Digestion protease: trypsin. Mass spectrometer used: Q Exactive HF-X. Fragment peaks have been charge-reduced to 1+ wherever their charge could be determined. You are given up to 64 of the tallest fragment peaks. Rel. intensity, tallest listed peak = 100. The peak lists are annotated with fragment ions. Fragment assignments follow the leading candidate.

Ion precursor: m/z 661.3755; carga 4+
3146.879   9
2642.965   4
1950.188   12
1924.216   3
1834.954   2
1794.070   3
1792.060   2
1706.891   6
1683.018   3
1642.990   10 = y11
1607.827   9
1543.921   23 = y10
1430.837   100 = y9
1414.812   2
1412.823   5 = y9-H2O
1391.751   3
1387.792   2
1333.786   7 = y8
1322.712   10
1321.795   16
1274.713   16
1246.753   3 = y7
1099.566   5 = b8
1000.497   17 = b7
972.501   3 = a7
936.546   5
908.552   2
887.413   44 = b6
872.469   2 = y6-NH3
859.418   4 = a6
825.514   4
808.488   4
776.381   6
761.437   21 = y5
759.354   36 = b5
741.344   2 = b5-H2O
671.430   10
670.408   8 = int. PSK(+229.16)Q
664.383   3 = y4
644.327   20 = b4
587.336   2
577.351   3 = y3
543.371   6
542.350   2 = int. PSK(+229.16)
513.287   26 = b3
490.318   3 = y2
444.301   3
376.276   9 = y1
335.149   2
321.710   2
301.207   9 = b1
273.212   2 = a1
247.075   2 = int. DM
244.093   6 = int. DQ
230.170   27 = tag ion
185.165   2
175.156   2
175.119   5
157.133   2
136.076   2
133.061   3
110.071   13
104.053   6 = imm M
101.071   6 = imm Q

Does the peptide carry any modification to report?
Yes, it has a TMT 6/10/11-plex tag on the N-terminus, a TMT 6/10/11-plex tag on K12 and a TMT 6/10/11-plex tag on K18.

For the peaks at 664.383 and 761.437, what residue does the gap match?
The residue mass of proline (P) is 97.053, which matches the gap of 97.054.

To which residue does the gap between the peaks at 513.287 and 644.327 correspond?
The gap amounts to 131.040; the matching residue is methionine (M) at residue mass 131.040.

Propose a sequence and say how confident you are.
(+229.16)-APDMDQLVLPSK(+229.16)QPSSNK(+229.16), probability 99%

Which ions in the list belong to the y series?
y1, y2, y3, y4, y5, y7, y8, y9, y10 and y11.